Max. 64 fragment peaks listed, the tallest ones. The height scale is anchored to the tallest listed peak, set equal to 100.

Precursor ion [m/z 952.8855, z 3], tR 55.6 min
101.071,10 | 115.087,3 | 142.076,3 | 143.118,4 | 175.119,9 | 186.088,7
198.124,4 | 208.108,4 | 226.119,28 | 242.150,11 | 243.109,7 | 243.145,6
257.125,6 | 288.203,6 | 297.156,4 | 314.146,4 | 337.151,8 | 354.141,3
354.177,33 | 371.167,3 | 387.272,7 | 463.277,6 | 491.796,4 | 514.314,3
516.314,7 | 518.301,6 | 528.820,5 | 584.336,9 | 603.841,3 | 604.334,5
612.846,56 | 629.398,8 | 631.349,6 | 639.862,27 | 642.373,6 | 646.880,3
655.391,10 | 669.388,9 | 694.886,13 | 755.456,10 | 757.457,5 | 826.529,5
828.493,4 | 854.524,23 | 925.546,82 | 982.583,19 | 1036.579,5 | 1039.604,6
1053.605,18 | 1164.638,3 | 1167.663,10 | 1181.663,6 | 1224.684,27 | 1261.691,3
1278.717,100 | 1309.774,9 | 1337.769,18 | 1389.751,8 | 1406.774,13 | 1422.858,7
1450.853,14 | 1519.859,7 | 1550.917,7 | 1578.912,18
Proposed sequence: RPLFQLVQGQGIIQPQQPAQLEVIR (secure, 99%)
Mods: none
Error: +7.4 ppm
Backbone bonds with an ion: 21 of 24
Residues whose order the peaks leave open: R1-F4
Peak identities: y1 175.119 | y2 288.203 | y3 387.272 | y4 516.314 | y5 629.398 | y6 757.457 | y7 828.493 | y8 925.546 | y8++ 463.277 | y9 1053.605 | y10 1181.663 | y11 1278.717 | y11++ 639.862 | y12 1406.774 | y13 1519.859 | b4 514.314 | b5 642.373 | b6 755.456 | b7 854.524 | b8 982.583 | b8++ 491.796 | b9 1039.604 | b10 1167.663 | b10++ 584.336 | b11 1224.684 | b11++ 612.846 | b12 1337.769 | b12++ 669.388 | b13 1450.853 | b14 1578.912 | y9-NH3 1036.579 | y9-H2O++ 518.301 | y10-NH3 1164.638 | y11-NH3 1261.691 | y11-NH3++ 631.349 | y12-NH3 1389.751 | y12-H2O++ 694.886 | b11-H2O++ 603.841 | b11-NH3++ 604.334 | a7 826.529 | a12 1309.774 | a13 1422.858 | a14 1550.917 | QG internal 186.088 | QP-CO internal 198.124 | QP internal 226.119 | QL internal 242.150 | GQG internal 243.109 | QQ internal 257.125 | QPA internal 297.156 | QGQ internal 314.146 | QPQ internal 354.177 | QGQG internal 371.167 | imm Q 101.071

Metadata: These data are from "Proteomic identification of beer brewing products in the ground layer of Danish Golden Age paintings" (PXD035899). For digestion, trypsin was used. Instrument = Q Exactive HF; fragmentation = HCD.